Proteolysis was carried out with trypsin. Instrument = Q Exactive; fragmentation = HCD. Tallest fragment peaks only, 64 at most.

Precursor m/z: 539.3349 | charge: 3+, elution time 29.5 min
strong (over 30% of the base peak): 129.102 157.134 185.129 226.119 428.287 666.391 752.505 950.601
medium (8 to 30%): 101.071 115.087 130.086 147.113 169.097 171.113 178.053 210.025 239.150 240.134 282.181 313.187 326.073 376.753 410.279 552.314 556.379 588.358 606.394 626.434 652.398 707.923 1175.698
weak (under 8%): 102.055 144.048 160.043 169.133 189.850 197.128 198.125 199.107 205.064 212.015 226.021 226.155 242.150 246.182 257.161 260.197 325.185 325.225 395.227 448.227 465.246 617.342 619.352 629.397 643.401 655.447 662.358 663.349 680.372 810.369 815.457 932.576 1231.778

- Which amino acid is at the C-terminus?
  K = lysine.

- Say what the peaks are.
  y1+ (147.113); y2+ (260.197); y4+ (428.287); y5+ (556.379); y6+ (655.447); y7+ (752.505); y7++ (376.753); y9+ (950.601); y11+ (1175.698); y11++ (588.358); y12++ (652.398); b2+ (185.129); b3+ (313.187); b6+ (666.391); y1-H2O+ (129.102); y1-NH3+ (130.086); y9-H2O+ (932.576); y12-H2O++ (643.401); y13-NH3++ (707.923); b6-NH3++ (325.185); a2+ (157.134); int PA (169.097); int PV-CO (169.133); int PT-CO (171.113); int PV (197.128); int PQ-CO (198.125); int PT (199.107); int PQ (226.119); int KP (226.155); int LQ (242.150); int QK (257.161); int PAI (282.181); int PVK (325.225); int PTPV (395.227); int PVKPAI (606.394); immonium Q (101.071)

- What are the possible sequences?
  {"ALQKPQPTPVKPAIK": "very strong"}

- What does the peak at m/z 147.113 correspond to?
  The annotation at m/z 147.113 is y1+, which stands for the last residue (K), charge 1+.

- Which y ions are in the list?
  y1, y2, y4, y5, y6, y7, y9, y11 and y12.